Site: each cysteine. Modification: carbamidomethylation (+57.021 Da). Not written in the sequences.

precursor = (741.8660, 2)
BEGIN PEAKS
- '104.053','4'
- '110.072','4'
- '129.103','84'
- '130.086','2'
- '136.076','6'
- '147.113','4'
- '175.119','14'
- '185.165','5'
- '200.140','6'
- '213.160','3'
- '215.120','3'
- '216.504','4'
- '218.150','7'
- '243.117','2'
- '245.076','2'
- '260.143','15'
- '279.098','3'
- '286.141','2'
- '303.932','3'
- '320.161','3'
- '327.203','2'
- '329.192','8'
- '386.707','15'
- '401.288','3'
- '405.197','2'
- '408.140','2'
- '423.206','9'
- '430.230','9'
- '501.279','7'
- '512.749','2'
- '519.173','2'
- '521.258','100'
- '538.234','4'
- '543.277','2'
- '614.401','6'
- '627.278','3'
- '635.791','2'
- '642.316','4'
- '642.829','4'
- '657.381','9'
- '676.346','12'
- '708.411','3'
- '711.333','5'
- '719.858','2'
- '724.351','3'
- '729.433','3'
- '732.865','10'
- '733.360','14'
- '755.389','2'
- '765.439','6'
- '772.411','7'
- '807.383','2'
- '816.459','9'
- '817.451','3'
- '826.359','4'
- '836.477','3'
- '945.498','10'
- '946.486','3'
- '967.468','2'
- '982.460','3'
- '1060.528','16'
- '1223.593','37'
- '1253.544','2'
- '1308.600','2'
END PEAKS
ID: MKYDESDNVLIR [0.99]
Modified residues: none
Calculated monoisotopic mass: 1481.7184 Da
Precursor error: -0.7 ppm
Matched intensity: 34%
Bond coverage: 9 of 11
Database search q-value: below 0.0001
Organism: Mus musculus
Assigned peaks: [(104.053, "immonium M"), (136.076, "immonium Y"), (175.119, "y1"), (243.117, "b2-NH3"), (260.143, "b2"), (327.203, "int. NVL"), (401.288, "y3"), (405.197, "b3-H2O"), (408.140, "int. YDE"), (423.206, "b3"), (538.234, "b4"), (614.401, "y5"), (676.346, "y11^2"), (729.433, "y6"), (732.865, "precursor-H2O^2"), (733.360, "precursor-NH3^2"), (816.459, "y7"), (945.498, "y8"), (1060.528, "y9"), (1223.593, "y10")]

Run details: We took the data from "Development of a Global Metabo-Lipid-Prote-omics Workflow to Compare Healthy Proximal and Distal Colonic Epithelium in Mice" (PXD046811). The sample analysed here came from Mus musculus. The sample: genotype: wild type; health: healthy. The protein sample was treated with trypsin for digestion. Spectra were acquired by HCD fragmentation; the instrument was Q Exactive HF-X.